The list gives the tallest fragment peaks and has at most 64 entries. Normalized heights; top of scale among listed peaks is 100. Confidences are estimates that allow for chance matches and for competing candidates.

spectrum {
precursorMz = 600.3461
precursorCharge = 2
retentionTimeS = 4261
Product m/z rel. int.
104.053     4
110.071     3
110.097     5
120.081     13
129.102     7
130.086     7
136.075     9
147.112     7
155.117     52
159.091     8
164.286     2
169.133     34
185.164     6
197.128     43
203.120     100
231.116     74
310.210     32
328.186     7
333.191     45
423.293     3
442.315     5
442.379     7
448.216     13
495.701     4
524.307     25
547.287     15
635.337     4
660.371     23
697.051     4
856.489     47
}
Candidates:
- VMIPVIVDWK | 99%
Mods: none
Calculated mass: 1198.6784 Da
Precursor mass error: -0.6 ppm
Share of listed intensity explained: 81%
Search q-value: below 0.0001
From protein: Methyl-accepting transducer domain-containing protein (HMPREF9195_01724, A0AA87TEA7)
Location: 71-80
Observed mass: 1198.678 Da
Order taken from the database: V1-M2, P4-V5
Peak annotations: imm M = 104.053; y1-H2O = 129.102; y1-NH3 = 130.086; y1 = 147.112; imm W = 159.091; int(PV-CO) = 169.133; int(PV) = 197.128; a2 = 203.120; b2 = 231.116; int(IPV) = 310.210; int(IVD) = 328.186; y2 = 333.191; int(IPVI) = 423.293; y3 = 448.216; int(PVIVD) = 524.307; y4 = 547.287; y5 = 660.371; y7 = 856.489

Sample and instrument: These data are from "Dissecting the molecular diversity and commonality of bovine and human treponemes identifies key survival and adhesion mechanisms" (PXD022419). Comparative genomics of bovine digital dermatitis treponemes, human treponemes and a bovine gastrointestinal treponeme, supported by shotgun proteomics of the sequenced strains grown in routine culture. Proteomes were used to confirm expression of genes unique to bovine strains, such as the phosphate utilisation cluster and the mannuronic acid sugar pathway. Recorded for this sample: material: cell pellet. Digest: trypsin. Measurements were performed with Q Exactive as the instrument.